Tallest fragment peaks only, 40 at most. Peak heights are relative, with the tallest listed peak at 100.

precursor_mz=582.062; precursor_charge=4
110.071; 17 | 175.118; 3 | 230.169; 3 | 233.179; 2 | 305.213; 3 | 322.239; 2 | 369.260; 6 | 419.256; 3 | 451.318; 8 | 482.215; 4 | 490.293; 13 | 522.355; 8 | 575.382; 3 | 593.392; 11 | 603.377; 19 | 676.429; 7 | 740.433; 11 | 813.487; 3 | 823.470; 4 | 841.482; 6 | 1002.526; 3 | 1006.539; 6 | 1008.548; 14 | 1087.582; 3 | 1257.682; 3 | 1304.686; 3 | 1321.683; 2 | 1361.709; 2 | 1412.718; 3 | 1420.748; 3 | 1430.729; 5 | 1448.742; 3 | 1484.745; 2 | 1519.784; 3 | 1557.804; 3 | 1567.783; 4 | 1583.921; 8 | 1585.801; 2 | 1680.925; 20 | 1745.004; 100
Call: (tmtpro)-NAIHTYTQAGSHM(ox)AAK(tmtpro) (confidence 99%)
Modifications: a TMTpro tag on the N-terminus, oxidation on M13 and a TMTpro tag on K16 | Measured neutral mass: 2324.219 Da
Annotation:
- immonium H, 110.071
- tag ion, 305.213
- b1, 419.256
- y1, 451.318
- b2, 490.293
- y2, 522.355
- a3, 575.382
- y3, 593.392
- b3, 603.377
- y4-64, 676.429
- b4, 740.433
- a5, 813.487
- b5-18, 823.470
- b5, 841.482
- b7-18, 1087.582
- y10-64, 1257.682
- b9, 1304.686
- y10, 1321.683
- b10, 1361.709
- a11, 1420.748
- b11-18, 1430.729
- b11, 1448.742
- y11, 1484.745
- a12, 1557.804
- b12-18, 1567.783
- b12, 1585.801

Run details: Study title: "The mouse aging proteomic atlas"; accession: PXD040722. Species sampled: Mus musculus. Recorded for this sample: strain: C57BL/6J; genotype: wild type; mixed in run: ages 6, 15, 24 and 30 months. Enzymatic digestion was performed using trypsin. Note that the instrument was Orbitrap Fusion Lumos.